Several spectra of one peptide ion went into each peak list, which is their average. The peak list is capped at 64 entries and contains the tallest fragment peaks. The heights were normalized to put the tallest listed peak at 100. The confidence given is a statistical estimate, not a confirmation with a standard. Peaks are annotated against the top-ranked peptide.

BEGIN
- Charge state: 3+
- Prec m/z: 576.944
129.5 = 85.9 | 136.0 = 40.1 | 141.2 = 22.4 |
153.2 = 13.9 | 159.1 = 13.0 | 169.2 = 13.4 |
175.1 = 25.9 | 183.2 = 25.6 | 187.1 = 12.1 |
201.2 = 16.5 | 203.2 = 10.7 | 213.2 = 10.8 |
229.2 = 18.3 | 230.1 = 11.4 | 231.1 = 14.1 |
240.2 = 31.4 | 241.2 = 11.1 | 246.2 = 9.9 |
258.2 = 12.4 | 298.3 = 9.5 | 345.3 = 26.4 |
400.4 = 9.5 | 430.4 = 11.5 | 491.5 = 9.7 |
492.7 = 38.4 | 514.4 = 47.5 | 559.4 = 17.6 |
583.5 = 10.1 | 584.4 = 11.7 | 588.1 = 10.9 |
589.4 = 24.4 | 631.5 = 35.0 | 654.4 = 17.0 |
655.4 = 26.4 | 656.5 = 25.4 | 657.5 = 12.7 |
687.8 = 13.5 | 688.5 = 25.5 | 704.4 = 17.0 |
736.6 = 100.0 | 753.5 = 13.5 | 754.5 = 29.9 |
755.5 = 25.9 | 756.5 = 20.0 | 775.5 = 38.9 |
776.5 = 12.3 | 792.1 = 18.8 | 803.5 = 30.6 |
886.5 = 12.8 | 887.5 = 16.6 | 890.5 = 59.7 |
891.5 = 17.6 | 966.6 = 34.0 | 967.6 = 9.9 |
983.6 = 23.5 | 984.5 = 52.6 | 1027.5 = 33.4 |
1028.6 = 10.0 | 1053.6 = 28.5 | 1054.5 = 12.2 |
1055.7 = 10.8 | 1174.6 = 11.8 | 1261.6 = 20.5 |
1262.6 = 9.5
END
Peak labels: y1 +R at 175.1 | y2 +A at 246.2 | y3 +V at 345.3 | y5 +ED at 589.4 | y6 +D at 704.4 | y7 +A at 775.5 | y8 +D at 890.5 | y9 +H at 1027.5 | y9^2 at 514.4 | y10 +F at 1174.6 | y10^2 at 588.1 | y11 +S at 1261.6 | y11^2 at 631.5 | y12^2 +I at 687.8 | y13^2 +P at 736.6 | y13^3 at 491.5 | b2 +KE at 258.2 | b2^2 at 129.5 | y2-17 at 229.2 | y14-18^2 at 792.1 | b2-18 at 240.2 | y7 M+1 at 776.5 | y8 M+1 at 891.5 | y9 M+1 at 1028.6 | y11 M+1 at 1262.6
Peptide call: KEPISFHDADEDVAR
ID confidence: 99%
Alternative assignments: nothing close
Mods: none; Chemical formula: C74H113N21O27; Matched intensity: 48%; Order taken from the database: K1-E2, E11-D12

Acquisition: Source organism: Zea mays. The peptide ions were fragmented by HCD. Fragment masses are of low resolution, good to about 0.5 m/z.